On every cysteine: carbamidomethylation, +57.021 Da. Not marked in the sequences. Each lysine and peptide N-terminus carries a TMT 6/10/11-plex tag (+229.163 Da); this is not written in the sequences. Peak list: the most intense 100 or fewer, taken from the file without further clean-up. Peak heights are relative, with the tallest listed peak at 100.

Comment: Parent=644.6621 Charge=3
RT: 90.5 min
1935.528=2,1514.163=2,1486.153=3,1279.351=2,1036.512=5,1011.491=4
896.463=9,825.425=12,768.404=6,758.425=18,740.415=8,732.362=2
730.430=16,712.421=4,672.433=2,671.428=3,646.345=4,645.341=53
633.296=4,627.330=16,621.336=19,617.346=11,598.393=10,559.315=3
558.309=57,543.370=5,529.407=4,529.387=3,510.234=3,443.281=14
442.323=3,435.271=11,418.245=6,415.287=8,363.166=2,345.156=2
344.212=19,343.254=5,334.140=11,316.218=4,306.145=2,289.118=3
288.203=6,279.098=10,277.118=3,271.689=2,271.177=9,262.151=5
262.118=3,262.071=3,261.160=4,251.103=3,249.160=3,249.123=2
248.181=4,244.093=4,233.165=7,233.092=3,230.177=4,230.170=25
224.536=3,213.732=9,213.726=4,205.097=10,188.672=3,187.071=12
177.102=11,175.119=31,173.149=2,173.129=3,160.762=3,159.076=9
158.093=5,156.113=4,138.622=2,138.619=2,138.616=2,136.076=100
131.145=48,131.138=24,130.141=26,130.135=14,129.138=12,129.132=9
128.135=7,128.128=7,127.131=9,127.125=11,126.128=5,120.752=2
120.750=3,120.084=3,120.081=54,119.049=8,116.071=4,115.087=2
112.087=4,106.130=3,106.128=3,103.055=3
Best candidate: NVDSLYDAGFGEFLR
Confidence in the match: almost certain, 99%
Elemental formula: C85[13C]4H131N20[15N]O27 | Monoisotopic mass: 1930.9628 Da | Error: +0.9 ppm | Share of listed intensity explained: 76% | Cleavages seen: 12 of 14 | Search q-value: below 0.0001 | Source protein: DREF transcription factor (Dref, O96083) | Taxon: Drosophila melanogaster | Order taken from the database: S4-L5, G11-E12
Identified fragments: 112.087 imm. R-NH3, 120.081 imm. F, 126.128 tag reporter, 127.125 tag reporter, 127.131 tag reporter, 128.128 tag reporter, 128.135 tag reporter, 129.132 tag reporter, 129.138 tag reporter, 130.135 tag reporter, 130.141 tag reporter, 131.138 tag reporter, 131.145 tag reporter, 136.076 imm. Y, 158.093 y1-NH3, 159.076 int. DA-CO, 175.119 y1, 177.102 int. GF-CO, 187.071 int. DA, 205.097 int. GF, 230.170 intact tag, 233.165 int. FL-CO, 244.093 int. DAG, 249.123 int. EF-CO, 251.103 int. YD-CO, 261.160 int. FL, 262.118 int. GFG, 271.177 y2-NH3, 277.118 int. EF, 279.098 int. YD, 288.203 y2, 316.218 a1, 334.140 int. FGE, 344.212 b1, 415.287 a2, 418.245 y3-NH3, 435.271 y3, 443.281 b2, 558.309 b3, 559.315 b3 M+1, 621.336 y5, 627.330 b4-H2O, 730.430 a5, 740.415 b5-H2O, 758.425 b5, 768.404 y6, 825.425 y7, 896.463 y8, 1011.491 y9, 1036.512 b7

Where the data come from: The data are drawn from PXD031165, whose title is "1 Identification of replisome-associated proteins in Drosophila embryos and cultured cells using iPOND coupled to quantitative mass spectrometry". organism=Drosophila melanogaster. Experimental condition: material: whole embryos; time: 3-5 h after egg laying (post-MZT); extract: iPOND streptavidin pull-down of EdU-labelled nascent chromatin; multiplexed conditions: EdU pulse and thymidine chase replicates. Protein cleavage by trypsin. Ion dissociation was performed by HCD.